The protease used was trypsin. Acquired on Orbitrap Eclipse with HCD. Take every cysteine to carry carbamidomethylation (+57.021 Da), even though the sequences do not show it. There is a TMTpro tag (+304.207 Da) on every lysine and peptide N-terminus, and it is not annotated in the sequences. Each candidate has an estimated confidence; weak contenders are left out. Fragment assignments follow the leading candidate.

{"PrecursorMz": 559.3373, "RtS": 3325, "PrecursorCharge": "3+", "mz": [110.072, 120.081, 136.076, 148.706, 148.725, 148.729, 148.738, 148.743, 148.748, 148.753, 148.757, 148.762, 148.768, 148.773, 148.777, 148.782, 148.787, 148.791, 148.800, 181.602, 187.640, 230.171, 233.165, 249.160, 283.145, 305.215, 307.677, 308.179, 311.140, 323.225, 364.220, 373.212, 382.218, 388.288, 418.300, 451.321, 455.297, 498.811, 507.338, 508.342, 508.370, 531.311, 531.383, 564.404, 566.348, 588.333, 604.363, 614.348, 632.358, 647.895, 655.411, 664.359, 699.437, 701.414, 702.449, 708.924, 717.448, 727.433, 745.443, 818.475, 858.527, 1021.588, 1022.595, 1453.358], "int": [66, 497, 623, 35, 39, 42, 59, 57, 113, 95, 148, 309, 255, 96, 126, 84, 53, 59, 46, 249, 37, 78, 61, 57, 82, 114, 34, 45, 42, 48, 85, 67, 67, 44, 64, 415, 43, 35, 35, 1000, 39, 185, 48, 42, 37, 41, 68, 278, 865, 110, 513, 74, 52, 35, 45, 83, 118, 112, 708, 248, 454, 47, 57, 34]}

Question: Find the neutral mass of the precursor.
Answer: Computed: 1674.990 Da. Method: (m/z − 1.00728) × 3.

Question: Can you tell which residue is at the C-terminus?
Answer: Lysine, K.

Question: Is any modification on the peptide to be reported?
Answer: None.

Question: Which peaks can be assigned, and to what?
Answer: 120.081 imm. F, 136.076 imm. Y, 283.145 int(YF-CO), 305.215 cleaved tag, 311.140 int(YF), 451.321 y1, 508.342 y2, 531.311 b2, 604.363 a3, 614.348 b3-H2O, 632.358 b3, 655.411 y3, 717.448 a4, 727.433 b4-H2O, 745.443 b4, 818.475 y4, 858.527 b5, 1021.588 b6, 1022.595 b6 isotope

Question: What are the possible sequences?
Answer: PETILYFGK
P(correct): 0.99

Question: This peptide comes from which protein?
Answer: Adenosine deaminase (Ada, P03958), residues 24 to 32.